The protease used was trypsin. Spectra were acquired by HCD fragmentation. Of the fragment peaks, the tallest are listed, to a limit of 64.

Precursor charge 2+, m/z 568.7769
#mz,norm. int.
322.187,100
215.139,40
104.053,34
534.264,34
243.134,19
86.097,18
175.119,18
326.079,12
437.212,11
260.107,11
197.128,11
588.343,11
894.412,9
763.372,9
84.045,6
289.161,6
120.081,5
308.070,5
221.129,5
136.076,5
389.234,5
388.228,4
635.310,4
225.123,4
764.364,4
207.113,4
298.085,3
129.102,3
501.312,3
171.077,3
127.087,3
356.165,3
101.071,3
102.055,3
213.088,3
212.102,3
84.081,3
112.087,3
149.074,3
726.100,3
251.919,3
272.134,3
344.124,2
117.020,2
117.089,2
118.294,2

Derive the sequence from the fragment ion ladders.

The uncharged mass of the precursor at m/z 568.7769 (2+) is 1135.539 Da.

We read the y series from the C-terminus, starting from water plus a proton (19.018):
y1 175.119: +156.101 = R
y2 322.187: +147.068 = F
y3 437.212: +115.025 = a gap consistent with D
y4 534.264: +97.052 = P
y5 635.310: +101.046 = T
y6 763.372: +128.062 = Q
y7 894.412: +131.040 = M
Remainder from the last y ion to MH+: 242.13 = a gap consistent with E + L/I, or K + N

So far the sequence reads <242.13>MQTP<115.025>FR, with masses in place of the unread parts.

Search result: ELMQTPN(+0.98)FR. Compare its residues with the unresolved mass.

The gap of 242.13 is EL, calculated 242.127.
The gap of 115.025 is N(+0.98), calculated 115.027.
The peptide's calculated mass is 1135.533 Da.

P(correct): 0.99
Interpreted peaks: immonium E-18 = 84.045; immonium L/I = 86.097; immonium Q = 101.071; a1 = 102.055; immonium M = 104.053; immonium R-17 = 112.087; immonium F = 120.081; y1 = 175.119; internal PN(+0.98) = 213.088; a2 = 215.139; b2-18 = 225.123; b2 = 243.134; internal MQ = 260.107; y2 = 322.187; b3-18 = 356.165; y3 = 437.212; y4 = 534.264; y5 = 635.310; y6 = 763.372; y7 = 894.412